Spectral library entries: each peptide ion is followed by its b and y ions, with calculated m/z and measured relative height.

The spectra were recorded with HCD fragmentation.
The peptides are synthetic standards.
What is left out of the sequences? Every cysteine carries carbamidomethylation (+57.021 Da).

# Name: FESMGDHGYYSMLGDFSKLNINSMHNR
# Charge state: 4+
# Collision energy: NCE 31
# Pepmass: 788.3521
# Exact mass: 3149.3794
175.12 ... 12 "y1"
277.12 ... 35 "b2"
289.16 ... 9 "y2"
364.15 ... 9 "b3"
426.22 ... 17 "y3"
436.21 ... 2 "y7^2"
557.26 ... 7 "y4"
582.63 ... 9 "y15^3"
613.82 ... 13 "y10^2"
626.31 ... 2 "y16^3"
637.74 ... 3 "b11^2"
644.29 ... 18 "y5"
655.32 ... 2 "y17^3"
657.34 ... 17 "y11^2"
730.88 ... 27 "y12^2"
758.34 ... 34 "y6"
783.04 ... 9 "y20^3"
816.90 ... 100 "y14^2"
828.72 ... 3 "y21^3"
871.42 ... 14 "y7"
873.44 ... 46 "y15^2"
886.07 ... 3 "y23^3"
938.96 ... 13 "y16^2"
958.76 ... 31 "y25^3"
982.48 ... 13 "y17^2"
985.46 ... 36 "y8"
1001.78 ... 7 "y26^3"
1024.38 ... 5 "b9"
1098.55 ... 27 "y9"
1174.05 ... 3 "y20^2"
1187.45 ... 7 "b10"
1274.48 ... 11 "b11"
1405.52 ... 12 "b12"

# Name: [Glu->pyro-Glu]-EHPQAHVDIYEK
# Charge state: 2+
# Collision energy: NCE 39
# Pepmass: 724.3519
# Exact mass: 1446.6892
147.11 ... 32 "y1"
249.10 ... 100 "b2"
276.16 ... 22 "y2"
341.66 ... 6 "b6^2"
346.15 ... 8 "b3"
391.19 ... 2 "b7^2"
439.22 ... 21 "y3"
448.70 ... 53 "b8^2"
452.23 ... 2 "y7^2"
474.21 ... 29 "b4"
545.25 ... 29 "b5"
552.30 ... 9 "y4"
600.31 ... 7 "y10^2"
667.33 ... 10 "y5"
682.31 ... 20 "b6"
766.40 ... 7 "y6"
781.37 ... 7 "b7"
896.40 ... 32 "b8"
903.46 ... 7 "y7"
974.49 ... 6 "y8"
1009.48 ... 6 "b9"
1102.55 ... 1 "y9"
1172.55 ... 2 "b10"
1199.61 ... 4 "y10"

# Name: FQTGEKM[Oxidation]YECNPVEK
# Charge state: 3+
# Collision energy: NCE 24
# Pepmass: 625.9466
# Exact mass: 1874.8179
147.11 ... 3 "y1"
276.13 ... 30 "b2"
377.18 ... 3 "b3"
472.28 ... 4 "y4"
563.25 ... 1 "b5"
565.74 ... 2 "b9^2"
586.32 ... 2 "y5"
657.30 ... 4 "y10^2"
702.78 ... 1 "b11^2"
721.82 ... 2 "y11^2"
746.35 ... 9 "y6"
750.33 ... 19 "y12^2"
800.84 ... 100 "b13^2"
864.88 ... 5 "y14^2"
865.36 ... 5 "b14^2"
875.39 ... 4 "y7"
1038.46 ... 3 "y8"

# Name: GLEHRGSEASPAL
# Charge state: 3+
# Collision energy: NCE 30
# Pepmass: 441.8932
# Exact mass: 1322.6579
132.10 ... 49 "y1"
171.11 ... 4 "b2"
203.14 ... 3 "y2"
300.19 ... 3 "y3"
369.19 ... 2 "b7^2"
433.71 ... 16 "b8^2"
469.23 ... 36 "b9^2"
512.74 ... 100 "b10^2"
561.27 ... 23 "b11^2"
587.30 ... 1 "y6"
593.32 ... 2 "b5"
596.79 ... 15 "b12^2"
737.37 ... 1 "b7"
866.41 ... 4 "b8"
937.45 ... 5 "b9"
1024.48 ... 14 "b10"

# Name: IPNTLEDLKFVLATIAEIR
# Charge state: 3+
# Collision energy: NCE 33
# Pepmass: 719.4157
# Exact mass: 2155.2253
175.12 ... 13 "y1"
211.14 ... 9 "b2"
288.20 ... 32 "y2"
301.19 ... 2 "y5^2"
325.19 ... 5 "b3"
417.25 ... 8 "y3"
426.23 ... 13 "b4"
488.28 ... 33 "y4"
539.32 ... 4 "b5"
586.32 ... 9 "b10^2"
601.37 ... 29 "y5"
630.89 ... 5 "y11^2"
635.86 ... 5 "b11^2"
668.36 ... 6 "b6"
692.40 ... 1 "b12^2"
702.41 ... 68 "y6"
744.94 ... 3 "y13^2"
773.45 ... 100 "y7"
783.39 ... 31 "b7"
809.46 ... 5 "y14^2"
866.01 ... 7 "y15^2"
886.54 ... 99 "y8"
896.47 ... 11 "b8"
916.53 ... 8 "y16^2"
973.55 ... 13 "y17^2"
985.60 ... 48 "y9"
1022.08 ... 15 "y18^2"
1024.57 ... 10 "b9"
1132.67 ... 47 "y10"
1171.64 ... 3 "b10"
1260.77 ... 9 "y11"
1270.70 ... 3 "b11"
1373.85 ... 3 "y12"
1488.88 ... 2 "y13"
1617.92 ... 1 "y14"

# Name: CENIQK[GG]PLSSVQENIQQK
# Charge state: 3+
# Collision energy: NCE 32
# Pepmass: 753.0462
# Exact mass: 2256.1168
147.11 ... 12 "y1"
275.17 ... 16 "y2"
290.08 ... 63 "b2"
403.23 ... 24 "y3"
404.12 ... 100 "b3"
516.31 ... 19 "y4"
517.21 ... 48 "b4"
549.27 ... 4 "b8^2"
630.36 ... 34 "y5"
645.27 ... 27 "b5"
685.87 ... 8 "y12^2"
759.40 ... 44 "y6"
806.94 ... 9 "y13^2"
887.46 ... 52 "y7"
986.53 ... 19 "y8"
1073.56 ... 23 "y9"
1097.54 ... 7 "b8"
1160.59 ... 37 "y10"
1273.67 ... 9 "y11"
1370.73 ... 37 "y12"

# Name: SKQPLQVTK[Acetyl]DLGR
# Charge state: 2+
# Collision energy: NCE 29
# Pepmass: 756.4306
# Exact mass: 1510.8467
175.12 ... 1 "y1"
216.13 ... 24 "b2"
232.14 ... 2 "y2"
344.19 ... 35 "b3"
345.22 ... 9 "y3"
460.25 ... 3 "y4"
536.31 ... 1 "y9^2"
554.33 ... 2 "b5"
584.84 ... 15 "y10^2"
630.36 ... 3 "y5"
648.87 ... 7 "y11^2"
682.39 ... 2 "b6"
712.91 ... 2 "y12^2"
731.40 ... 15 "y6"
781.46 ... 2 "b7"
830.47 ... 13 "y7"
958.53 ... 12 "y8"
1071.62 ... 6 "y9"
1167.64 ... 2 "b10"
1168.67 ... 100 "y10"
1296.73 ... 8 "y11"

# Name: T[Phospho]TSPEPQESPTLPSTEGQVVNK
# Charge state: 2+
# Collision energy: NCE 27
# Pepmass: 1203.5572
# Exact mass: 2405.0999
147.11 ... 2 "y1"
261.16 ... 11 "y2"
360.22 ... 13 "y3"
459.29 ... 8 "y4"
644.37 ... 12 "y6"
773.42 ... 4 "y7"
874.46 ... 6 "y8"
905.96 ... 83 "y17^2"
961.49 ... 3 "y9"
1019.01 ... 81 "y19^2"
1058.55 ... 100 "y10"
1062.53 ... 25 "y20^2"
1113.05 ... 3 "y21^2"
1171.63 ... 10 "y11"
1272.68 ... 4 "y12"
1369.73 ... 48 "y13"
1456.76 ... 27 "y14"
1585.81 ... 7 "y15"
1810.92 ... 11 "y17"

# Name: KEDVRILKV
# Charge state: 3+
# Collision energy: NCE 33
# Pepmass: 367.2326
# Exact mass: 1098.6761
118.09 ... 100 "y1"
246.18 ... 55 "y2"
258.14 ... 9 "b2"
314.67 ... 27 "b5^2"
314.73 ... 36 "y5^2"
359.27 ... 5 "y3"
364.26 ... 45 "y6^2"
373.17 ... 45 "b3"
421.78 ... 5 "y7^2"
427.76 ... 32 "b7^2"
472.24 ... 9 "b4"
486.30 ... 14 "y8^2"
628.34 ... 9 "b5"
628.45 ... 91 "y5"
842.55 ... 9 "y7"
854.51 ... 68 "b7"

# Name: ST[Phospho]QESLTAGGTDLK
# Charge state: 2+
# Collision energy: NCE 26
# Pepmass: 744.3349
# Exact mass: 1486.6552
147.11 ... 18 "y1"
260.20 ... 13 "y2"
375.22 ... 22 "y3"
526.15 ... 9 "b4"
533.29 ... 13 "y5"
590.31 ... 55 "y6"
661.35 ... 58 "y7"
762.40 ... 100 "y8"
875.48 ... 38 "y9"
962.52 ... 85 "y10"
1091.56 ... 51 "y11"
1219.62 ... 7 "y12"